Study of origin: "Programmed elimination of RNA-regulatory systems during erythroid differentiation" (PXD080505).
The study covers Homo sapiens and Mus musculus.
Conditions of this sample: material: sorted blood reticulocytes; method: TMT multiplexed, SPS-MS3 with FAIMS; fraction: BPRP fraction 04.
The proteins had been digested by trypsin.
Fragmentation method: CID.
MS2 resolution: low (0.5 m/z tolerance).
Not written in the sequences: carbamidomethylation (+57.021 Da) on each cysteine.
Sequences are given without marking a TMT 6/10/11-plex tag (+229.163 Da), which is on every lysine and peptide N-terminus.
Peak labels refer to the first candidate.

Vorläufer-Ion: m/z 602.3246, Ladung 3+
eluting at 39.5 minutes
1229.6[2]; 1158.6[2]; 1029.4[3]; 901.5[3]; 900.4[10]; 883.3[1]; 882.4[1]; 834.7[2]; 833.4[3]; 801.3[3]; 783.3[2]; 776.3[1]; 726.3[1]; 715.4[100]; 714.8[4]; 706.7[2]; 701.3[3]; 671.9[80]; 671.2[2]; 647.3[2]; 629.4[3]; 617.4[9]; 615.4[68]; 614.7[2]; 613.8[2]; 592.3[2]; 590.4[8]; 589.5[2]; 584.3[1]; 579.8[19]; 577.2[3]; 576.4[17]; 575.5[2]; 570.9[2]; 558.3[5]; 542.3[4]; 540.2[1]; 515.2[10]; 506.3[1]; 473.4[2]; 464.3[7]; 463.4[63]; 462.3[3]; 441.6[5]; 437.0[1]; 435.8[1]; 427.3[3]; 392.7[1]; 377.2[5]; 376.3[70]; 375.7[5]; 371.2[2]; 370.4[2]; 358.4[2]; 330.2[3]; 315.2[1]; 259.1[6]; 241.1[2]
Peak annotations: y1 +K (376.3), y2 +S (463.4), y3 +L (576.4), y4 +A (647.3), b3 +EEE (617.4), b5 +PS (801.3), b6 +V (900.4), b7 +E (1029.4), b7++ (515.2), b8 +E (1158.6), b8++ (579.8), b9 +A (1229.6), b9++ (615.4), b10++ +L (671.9), b11++ +S (715.4), y1-H2O (358.4), y3-H2O (558.3), y4-H2O (629.4), b5-H2O (783.3), y1 M+1 (377.2), y2 M+1 (464.3), b6 M+1 (901.5)
Assignment: EEEPSVEEALSK (firm)
Modified residues: only the fixed ones
Formula: C72[13C]8H131N15[15N]2O29
Error: +0.7 ppm
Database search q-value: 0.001
Taxon: Mus musculus
Measured neutral mass: 1803.952 Da
Order not shown by the fragments: E1-E3, P4-S5